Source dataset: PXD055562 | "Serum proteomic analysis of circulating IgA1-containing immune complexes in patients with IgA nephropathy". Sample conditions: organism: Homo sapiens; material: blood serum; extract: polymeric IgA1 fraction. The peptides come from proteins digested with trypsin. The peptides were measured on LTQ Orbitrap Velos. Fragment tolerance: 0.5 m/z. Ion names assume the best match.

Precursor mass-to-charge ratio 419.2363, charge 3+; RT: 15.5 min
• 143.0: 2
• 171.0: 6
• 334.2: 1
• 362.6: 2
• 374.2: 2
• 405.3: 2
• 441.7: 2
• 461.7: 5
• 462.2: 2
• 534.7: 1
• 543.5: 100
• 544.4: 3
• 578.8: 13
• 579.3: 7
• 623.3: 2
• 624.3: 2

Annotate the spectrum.
374.2 [y3 +AQR]; 405.3 [y7^2]; 461.7 [y8^2 +L]; 543.5 [y9^2 +Y]; 362.6 [y9^3]; 578.8 [y10^2 +A]; 171.0 [b2 +VA]; 334.2 [b3 +Y]

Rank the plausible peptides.
1. VAYLHQGIAQR | 99%